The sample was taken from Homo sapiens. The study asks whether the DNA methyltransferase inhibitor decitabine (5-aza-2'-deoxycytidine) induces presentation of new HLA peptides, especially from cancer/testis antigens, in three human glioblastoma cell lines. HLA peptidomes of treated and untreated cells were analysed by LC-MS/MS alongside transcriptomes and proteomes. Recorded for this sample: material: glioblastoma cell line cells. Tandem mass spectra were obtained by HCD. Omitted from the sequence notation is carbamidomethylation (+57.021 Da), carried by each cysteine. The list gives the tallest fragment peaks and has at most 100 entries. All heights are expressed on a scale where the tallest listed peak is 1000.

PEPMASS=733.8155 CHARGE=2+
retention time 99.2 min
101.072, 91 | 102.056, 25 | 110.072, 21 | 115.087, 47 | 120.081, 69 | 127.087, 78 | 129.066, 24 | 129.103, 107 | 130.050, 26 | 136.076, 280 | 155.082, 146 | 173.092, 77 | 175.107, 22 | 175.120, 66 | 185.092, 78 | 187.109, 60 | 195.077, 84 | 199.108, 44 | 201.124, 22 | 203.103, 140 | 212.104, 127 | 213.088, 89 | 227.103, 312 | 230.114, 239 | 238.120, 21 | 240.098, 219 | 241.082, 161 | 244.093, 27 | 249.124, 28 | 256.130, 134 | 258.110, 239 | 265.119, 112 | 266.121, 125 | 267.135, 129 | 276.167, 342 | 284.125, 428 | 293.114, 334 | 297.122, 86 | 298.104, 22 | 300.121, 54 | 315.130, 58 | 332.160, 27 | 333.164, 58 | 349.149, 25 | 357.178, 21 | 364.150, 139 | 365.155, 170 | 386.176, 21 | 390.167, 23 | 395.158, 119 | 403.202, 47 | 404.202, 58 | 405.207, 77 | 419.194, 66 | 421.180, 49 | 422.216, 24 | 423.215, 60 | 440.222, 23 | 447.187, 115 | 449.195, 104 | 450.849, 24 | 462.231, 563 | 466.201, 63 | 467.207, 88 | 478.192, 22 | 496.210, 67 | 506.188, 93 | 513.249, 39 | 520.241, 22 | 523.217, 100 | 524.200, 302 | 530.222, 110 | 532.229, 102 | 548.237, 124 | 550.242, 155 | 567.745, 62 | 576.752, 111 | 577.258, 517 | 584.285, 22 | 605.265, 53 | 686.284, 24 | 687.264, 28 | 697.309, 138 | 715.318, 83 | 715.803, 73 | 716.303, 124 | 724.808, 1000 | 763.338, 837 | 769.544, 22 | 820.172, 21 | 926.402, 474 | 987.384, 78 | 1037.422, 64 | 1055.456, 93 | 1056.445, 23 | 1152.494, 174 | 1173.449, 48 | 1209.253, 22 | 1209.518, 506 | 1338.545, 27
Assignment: QEGPEYWDGETR 0.99
Modified residues: none; Monoisotopic mass: 1465.6110 Da; Precursor mass error: +3.7 ppm; Explained intensity: 69%; Precursor neutral mass: 1465.616 Da; Order taken from the database: none
Fragment annotation:
  724.808 precursor-H2O²⁺
  763.338 y6
  462.231 y4
  577.258 y5
  1209.518 y10
  926.402 y7
  284.125 internal EGP
  276.167 y2
  293.114 internal EY
  227.103 internal PE
  524.200 b5-NH3
  136.076 immonium Y
  230.114 a2
  258.110 b2
  240.098 b2-H2O
  1152.494 y9
  241.082 b2-NH3
  155.082 internal GP
  395.158 b4-NH3
  447.187 internal GPEY
  265.119 internal EY-CO
  576.752 y9²⁺
  523.217 b5-H2O
  1055.456 y8
  101.072 a1
  297.122 b3-H2O
  127.087 internal GP-CO
  987.384 b8-H2O
  405.207 y3
  175.120 y1
  1037.422 y8-H2O
  567.745 y9-H2O²⁺
  315.130 b3
  605.265 y10²⁺
  1173.449 b10-H2O
  199.108 internal PE-CO
  687.264 b6-NH3
  1338.545 y11
  102.056 immonium E
  686.284 b6-H2O
  390.167 internal PEY
  298.104 b3-NH3